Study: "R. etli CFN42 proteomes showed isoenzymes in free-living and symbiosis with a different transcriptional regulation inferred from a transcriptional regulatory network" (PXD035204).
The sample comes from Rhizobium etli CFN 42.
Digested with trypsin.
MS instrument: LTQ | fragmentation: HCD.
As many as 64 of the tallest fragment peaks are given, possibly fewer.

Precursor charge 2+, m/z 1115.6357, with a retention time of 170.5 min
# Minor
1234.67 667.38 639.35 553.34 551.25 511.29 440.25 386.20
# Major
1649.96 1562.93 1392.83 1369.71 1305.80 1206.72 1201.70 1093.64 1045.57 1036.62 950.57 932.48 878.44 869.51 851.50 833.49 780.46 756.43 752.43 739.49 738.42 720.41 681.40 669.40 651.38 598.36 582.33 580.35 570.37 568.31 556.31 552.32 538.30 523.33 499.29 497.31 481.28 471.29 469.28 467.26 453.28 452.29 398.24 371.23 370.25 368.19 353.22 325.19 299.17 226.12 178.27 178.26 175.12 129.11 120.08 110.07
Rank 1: NAAPQVSGISVLGPAEAPLALVR [90%]
Mods: none
Matched intensity: 31%
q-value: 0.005
Protein: Replication restart protein PriA (priA, Q2K3G5)
Residues: 669-691
Protein's organism: Rhizobium etli
Observed mass: 2229.257 Da
Residues the ladder does not order: N1-V6, G8-I9, P14-E16, A17-V22
Ions assigned: 175.12 -> y1; 226.12 -> int(GPA); 325.19 -> int(PQV); 353.22 -> int(APLA); 368.19 -> int(AAPQ); 370.25 -> y3-NH3; 582.33 -> int(PQVSGI); 739.49 -> y7; 851.50 -> y8-NH3; 1036.62 -> y10; 1093.64 -> y11; 1206.72 -> y12; 1305.80 -> y13; 1392.83 -> y14; 1562.93 -> y16; 1649.96 -> y17